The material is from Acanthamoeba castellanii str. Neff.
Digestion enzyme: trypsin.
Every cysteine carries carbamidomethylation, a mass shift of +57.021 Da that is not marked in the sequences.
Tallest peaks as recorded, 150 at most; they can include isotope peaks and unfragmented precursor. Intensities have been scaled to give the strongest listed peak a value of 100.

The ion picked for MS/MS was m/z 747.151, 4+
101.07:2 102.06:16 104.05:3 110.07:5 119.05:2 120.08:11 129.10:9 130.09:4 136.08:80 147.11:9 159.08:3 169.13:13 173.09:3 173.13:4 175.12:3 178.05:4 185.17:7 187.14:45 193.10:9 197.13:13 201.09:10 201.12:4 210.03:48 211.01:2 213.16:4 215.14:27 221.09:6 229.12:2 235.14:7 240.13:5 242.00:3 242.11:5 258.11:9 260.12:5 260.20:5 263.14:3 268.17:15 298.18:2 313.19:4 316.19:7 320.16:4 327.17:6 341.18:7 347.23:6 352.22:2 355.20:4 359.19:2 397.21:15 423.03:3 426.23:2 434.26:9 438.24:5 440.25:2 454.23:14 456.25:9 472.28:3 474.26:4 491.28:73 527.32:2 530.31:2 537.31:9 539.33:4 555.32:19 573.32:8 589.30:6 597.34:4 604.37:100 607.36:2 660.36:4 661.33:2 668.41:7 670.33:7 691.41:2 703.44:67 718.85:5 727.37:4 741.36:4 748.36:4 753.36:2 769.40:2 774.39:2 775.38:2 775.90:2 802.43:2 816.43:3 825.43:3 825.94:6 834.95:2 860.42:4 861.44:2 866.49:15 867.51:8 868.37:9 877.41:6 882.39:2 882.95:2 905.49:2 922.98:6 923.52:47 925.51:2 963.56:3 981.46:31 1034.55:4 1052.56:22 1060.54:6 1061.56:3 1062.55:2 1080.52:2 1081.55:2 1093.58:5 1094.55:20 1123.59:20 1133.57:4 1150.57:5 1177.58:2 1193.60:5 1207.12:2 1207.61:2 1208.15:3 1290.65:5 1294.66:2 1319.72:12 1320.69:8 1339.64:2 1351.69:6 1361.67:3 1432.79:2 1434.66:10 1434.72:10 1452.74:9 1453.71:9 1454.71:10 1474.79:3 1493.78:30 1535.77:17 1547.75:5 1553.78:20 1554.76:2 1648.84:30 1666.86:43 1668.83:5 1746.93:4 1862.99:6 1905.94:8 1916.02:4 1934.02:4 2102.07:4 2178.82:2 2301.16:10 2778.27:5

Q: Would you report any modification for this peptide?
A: Modifications to report: none.

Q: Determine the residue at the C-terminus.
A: Lysine, symbol K.

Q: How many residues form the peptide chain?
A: The peptide has 30 residues.

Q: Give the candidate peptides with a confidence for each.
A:
1) TLTGTVIDSGDGVTHVIPVAEGYVIGSSIK (firm, 98%)

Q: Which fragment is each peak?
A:
mz,ion
147.11,y1 +K
260.20,y2 +I
347.23,y3 +S
434.26,y4 +S
491.28,y5 +G
604.37,y6 +I
703.44,y7 +V
352.22,y7++
866.49,y8 +Y
923.52,y9 +G
1052.56,y10 +E
1123.59,y11 +A
1319.72,y13 +PV
660.36,y13++
1432.79,y14 +I
1207.12,y24++
215.14,b2 +TL
316.19,b3 +T
474.26,b5 +GT
573.32,b6 +V
1454.71,b15
1553.78,b16 +V
1666.86,b17 +I
1862.99,b19 +PV
1934.02,b20 +A
1060.54,b22++ +EG
129.10,y1-H2O
130.09,y1-NH3
1034.55,y10-H2O
197.13,b2-H2O
298.18,b3-H2O
355.20,b4-H2O
456.25,b5-H2O
555.32,b6-H2O
718.85,b15-H2O++
1535.77,b16-H2O
1648.84,b17-H2O
922.98,b19-H2O++
1916.02,b20-H2O
2102.07,b22-H2O
187.14,a2
173.09,int. AE-CO
173.13,int. TV-CO
185.17,int. VI-CO
193.10,int. GY-CO
201.09,int. AE
201.12,int. TV
213.16,int. VI
221.09,int. GY
229.12,int. ID
235.14,int. YV-CO
242.11,int. TGT-H2O
258.11,int. AEG
260.12,int. TGT
263.14,int. YV
268.17,int. PVA
320.16,int. GYV
359.19,int. TGTV
397.21,int. PVAE
454.23,int. PVAEG
102.06,E immonium
110.07,H immonium
136.08,Y immonium